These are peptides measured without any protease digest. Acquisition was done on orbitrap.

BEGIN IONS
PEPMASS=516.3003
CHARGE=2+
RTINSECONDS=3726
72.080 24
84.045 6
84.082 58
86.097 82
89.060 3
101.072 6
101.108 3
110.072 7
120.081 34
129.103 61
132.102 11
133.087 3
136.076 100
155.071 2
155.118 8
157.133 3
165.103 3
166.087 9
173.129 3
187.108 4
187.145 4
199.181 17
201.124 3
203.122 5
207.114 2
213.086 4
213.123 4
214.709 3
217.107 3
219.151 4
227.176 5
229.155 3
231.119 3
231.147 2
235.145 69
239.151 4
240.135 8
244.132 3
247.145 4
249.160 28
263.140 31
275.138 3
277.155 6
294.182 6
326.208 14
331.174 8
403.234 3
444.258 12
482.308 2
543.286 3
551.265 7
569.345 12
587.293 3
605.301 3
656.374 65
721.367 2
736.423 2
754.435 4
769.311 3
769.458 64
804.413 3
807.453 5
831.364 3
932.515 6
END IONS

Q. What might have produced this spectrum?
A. {"VYISSRPPL": "99%"}

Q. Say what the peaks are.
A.
72.080	V immonium
86.097	L/I immonium
132.102	y1
136.076	Y immonium
173.129	internal IS-CO
201.124	internal IS
229.155	y2
235.145	a2
249.160	internal YI-CO
263.140	b2
277.155	internal YI
326.208	y3
331.174	internal SSR
444.258	internal ISSR
482.308	y4
569.345	y5
656.374	y6
769.458	y7
932.515	y8

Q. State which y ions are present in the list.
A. y1, y2, y3, y4, y5, y6, y7 and y8.

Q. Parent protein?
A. Transmembrane protein 248 (TMEM248, Q9NWD8), residues 12 to 20.